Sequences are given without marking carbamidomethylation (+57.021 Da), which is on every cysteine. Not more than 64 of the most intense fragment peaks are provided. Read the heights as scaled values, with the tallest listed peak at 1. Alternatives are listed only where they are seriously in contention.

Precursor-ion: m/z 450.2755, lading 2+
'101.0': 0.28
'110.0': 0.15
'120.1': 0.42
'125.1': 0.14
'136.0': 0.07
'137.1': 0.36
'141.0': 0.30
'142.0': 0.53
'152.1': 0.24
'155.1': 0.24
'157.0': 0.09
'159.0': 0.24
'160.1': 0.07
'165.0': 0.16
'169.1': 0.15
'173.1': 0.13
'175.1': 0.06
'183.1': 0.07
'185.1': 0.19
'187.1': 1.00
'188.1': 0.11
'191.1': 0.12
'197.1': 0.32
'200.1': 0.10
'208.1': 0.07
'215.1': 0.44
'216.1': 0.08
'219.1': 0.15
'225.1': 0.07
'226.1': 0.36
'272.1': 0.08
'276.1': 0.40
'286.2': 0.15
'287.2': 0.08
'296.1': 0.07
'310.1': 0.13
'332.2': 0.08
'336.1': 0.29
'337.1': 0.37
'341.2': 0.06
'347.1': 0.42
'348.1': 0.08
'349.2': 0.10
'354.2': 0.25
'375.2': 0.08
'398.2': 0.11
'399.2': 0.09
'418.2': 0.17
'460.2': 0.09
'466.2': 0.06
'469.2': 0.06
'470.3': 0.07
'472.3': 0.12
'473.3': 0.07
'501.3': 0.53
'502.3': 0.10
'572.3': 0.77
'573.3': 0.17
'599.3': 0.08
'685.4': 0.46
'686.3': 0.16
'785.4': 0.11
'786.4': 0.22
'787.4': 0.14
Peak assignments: y1+ +K[Label:13C(6)15N(2)] at 155.1, y2+ +A at 226.1, y3+ +Q at 354.2, y4+ +F at 501.3, y5+ +A at 572.3, y6+ +I at 685.4, y7+ +T at 786.4, b2+ +LT at 215.1, y1-H2O+ at 137.1, y2-H2O+ at 208.1, y3-H2O+ at 336.1, y3-NH3+ at 337.1, b2-H2O+ at 197.1, b3-H2O+ at 310.1, a2+ at 187.1, imm. F at 120.1, y4+ iso1 at 502.3, y5+ iso1 at 573.3, y6+ iso1 at 686.3, y7+ iso1 at 787.4
Best hit: LTIAFQAK[Label:13C(6)15N(2)]
ID confidence: firm
Mods: a heavy SILAC label on K8
Formula: C36[13C]6H70N8[15N]2O11
Cleavages seen: 7 of 7
Protein: Cold shock domain-containing protein E1 (CSDE1, O75534)
Species: Homo sapiens

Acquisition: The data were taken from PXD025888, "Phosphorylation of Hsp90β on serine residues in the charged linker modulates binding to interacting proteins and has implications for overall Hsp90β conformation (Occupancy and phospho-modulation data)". Sample origin: Homo sapiens. Mass spectrometer: Orbitrap Fusion. Low-resolution MS/MS; allow 0.5 m/z on fragment masses.